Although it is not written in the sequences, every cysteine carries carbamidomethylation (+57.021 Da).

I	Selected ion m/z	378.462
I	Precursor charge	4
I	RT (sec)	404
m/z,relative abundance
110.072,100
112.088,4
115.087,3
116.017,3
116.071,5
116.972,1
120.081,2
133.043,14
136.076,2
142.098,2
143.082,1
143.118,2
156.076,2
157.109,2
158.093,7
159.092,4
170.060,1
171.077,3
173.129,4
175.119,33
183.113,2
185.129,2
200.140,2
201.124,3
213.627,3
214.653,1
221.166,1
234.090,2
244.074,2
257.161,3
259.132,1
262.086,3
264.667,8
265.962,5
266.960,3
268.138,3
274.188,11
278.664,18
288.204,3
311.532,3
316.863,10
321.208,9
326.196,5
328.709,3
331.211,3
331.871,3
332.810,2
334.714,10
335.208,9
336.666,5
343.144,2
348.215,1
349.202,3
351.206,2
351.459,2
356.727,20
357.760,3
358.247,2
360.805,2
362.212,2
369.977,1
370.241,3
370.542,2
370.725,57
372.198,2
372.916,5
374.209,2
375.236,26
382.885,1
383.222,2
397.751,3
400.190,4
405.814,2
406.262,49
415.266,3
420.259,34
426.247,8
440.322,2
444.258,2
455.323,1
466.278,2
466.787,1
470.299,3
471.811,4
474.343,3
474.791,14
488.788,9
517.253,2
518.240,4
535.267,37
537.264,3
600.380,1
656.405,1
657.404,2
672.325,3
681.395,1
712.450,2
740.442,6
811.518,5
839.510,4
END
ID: RNEK[Dimethyl]IAVHCTVR
Confidence: high, 90%
Modifications: dimethylation on K4; Calculated mass: 1509.8198 Da; Intensity explained: 63%; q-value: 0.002; Neutral mass: 1509.819 Da; Order taken from the database: R1-K4
Peak assignments: y1+ 175.12, y2+ 274.19, y3+ 375.24, y4+ 535.27, y4++ 268.14, y5+ 672.33, y5++ 336.67, b4++ 278.66, b5++ 335.21, b6+ 740.44, b6++ 370.73, b7+ 839.51, b7++ 420.26, b8++ 488.79, b8+++ 326.20, y1-H2O+ 157.11, y1-NH3+ 158.09, y2-NH3+ 257.16, y4-H2O+ 517.25, y4-NH3+ 518.24, y4-H2O++ 259.13, b6-NH3++ 362.21, a3+ 372.20, a6+ 712.45, a7+ 811.52, prec-NH3++++ 374.21, internal-TV-CO 173.13, internal-TV-H2O 183.11, internal-IA 185.13, internal-TV 201.12, internal-CT-CO 234.09, internal-CT-H2O 244.07, internal-CT 262.09, internal-K[Dimethyl]IAV 440.32, internal-EK[Dimethyl]IA 470.30, immonium H 110.07, immonium R-NH3 112.09, immonium C(cam) 133.04

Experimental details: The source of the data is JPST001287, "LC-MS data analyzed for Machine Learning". Sample: Mus musculus. Recorded for this sample: strain: C57BL/6; material: liver; health: healthy adult male; extract: tryptic and Lys-C peptides; mix: light and heavy dimethyl-labelled liver digest 1:1. Proteins were digested with trypsin. Source instrument: Q Exactive.